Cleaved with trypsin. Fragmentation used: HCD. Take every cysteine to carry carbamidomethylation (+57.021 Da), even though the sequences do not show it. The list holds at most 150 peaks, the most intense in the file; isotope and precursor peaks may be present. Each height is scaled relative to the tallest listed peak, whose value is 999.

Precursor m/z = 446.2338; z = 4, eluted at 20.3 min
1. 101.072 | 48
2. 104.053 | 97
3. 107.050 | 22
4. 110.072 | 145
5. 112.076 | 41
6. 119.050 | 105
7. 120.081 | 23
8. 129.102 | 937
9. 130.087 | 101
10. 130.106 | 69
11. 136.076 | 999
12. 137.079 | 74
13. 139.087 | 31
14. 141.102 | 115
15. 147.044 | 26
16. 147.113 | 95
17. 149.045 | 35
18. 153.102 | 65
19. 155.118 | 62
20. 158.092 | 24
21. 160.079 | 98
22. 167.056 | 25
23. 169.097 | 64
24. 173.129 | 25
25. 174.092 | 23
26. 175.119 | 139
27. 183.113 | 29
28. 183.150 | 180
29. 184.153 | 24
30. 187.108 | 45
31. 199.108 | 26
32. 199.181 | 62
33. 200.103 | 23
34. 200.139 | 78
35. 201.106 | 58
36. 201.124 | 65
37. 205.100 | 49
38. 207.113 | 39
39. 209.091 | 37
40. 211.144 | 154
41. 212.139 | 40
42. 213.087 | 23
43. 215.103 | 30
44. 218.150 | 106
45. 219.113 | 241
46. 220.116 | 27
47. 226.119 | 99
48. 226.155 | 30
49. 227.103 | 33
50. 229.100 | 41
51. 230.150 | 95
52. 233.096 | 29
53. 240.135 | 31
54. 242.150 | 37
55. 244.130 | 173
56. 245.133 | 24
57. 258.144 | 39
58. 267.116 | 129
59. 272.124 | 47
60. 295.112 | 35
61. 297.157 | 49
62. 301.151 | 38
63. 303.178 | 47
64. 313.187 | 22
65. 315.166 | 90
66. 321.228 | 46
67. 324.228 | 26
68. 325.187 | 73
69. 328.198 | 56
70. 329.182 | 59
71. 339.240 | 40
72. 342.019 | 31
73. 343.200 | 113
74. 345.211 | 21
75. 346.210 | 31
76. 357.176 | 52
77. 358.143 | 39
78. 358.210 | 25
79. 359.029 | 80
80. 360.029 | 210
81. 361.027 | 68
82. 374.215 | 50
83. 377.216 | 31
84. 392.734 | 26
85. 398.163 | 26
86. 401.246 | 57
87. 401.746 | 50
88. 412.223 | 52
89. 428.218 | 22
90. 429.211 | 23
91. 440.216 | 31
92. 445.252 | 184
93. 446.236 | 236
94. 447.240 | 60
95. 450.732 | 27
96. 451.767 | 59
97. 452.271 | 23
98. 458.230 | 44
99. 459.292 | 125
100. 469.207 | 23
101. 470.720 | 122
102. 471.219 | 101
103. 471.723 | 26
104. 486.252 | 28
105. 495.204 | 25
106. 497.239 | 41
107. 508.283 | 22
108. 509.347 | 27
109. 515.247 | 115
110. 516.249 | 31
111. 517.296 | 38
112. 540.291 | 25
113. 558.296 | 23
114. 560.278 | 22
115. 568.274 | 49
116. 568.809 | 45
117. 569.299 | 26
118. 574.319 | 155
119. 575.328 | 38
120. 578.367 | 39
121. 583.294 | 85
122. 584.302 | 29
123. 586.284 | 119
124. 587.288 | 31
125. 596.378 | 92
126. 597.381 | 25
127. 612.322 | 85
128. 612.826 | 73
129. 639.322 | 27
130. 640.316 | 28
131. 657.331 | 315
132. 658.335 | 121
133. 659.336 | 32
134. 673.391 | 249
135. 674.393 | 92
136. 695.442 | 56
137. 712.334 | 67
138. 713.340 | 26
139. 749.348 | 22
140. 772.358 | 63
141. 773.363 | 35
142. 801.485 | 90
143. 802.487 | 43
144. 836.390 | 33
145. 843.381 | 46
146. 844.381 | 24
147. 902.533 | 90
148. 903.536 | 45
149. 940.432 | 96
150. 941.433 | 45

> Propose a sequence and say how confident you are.
1. KDVDGAYMTKVDLQAK - 99%

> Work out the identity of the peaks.
m/z 147.113: y1
m/z 218.150: y2
m/z 346.210: y3
m/z 459.292: y4
m/z 230.150: y4++
m/z 574.319: y5
m/z 673.391: y6
m/z 801.485: y7
m/z 401.246: y7++
m/z 902.533: y8
m/z 451.767: y8++
m/z 517.296: y9++
m/z 244.130: b2
m/z 343.200: b3
m/z 458.230: b4
m/z 515.247: b5
m/z 586.284: b6
m/z 749.348: b7
m/z 129.102: y1-H2O
m/z 130.087: y1-NH3
m/z 200.139: y2-H2O
m/z 201.124: y2-NH3
m/z 328.198: y3-H2O
m/z 329.182: y3-NH3
m/z 392.734: y7-NH3++
m/z 508.283: y9-H2O++
m/z 226.119: b2-H2O
m/z 227.103: b2-NH3
m/z 325.187: b3-H2O
m/z 440.216: b4-H2O
m/z 497.239: b5-H2O
m/z 568.274: b6-H2O
m/z 446.236: parent++++
m/z 272.124: int VDG
m/z 313.187: int LQA
m/z 357.176: int DLQ
m/z 428.218: int DLQA
m/z 101.072: imm(Q)
m/z 104.053: imm(M)
m/z 136.076: imm(Y)
m/z 130.106: y1-H2O isotope
m/z 137.079: imm(Y) isotope
m/z 245.133: b2 isotope
m/z 401.746: y7++ isotope
m/z 452.271: y8++ isotope
m/z 516.249: b5 isotope
m/z 587.288: b6 isotope
m/z 674.393: y6 isotope
m/z 802.487: y7 isotope
m/z 903.536: y8 isotope

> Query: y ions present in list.
y1, y2, y3, y4, y5, y6, y7, y8 and y9.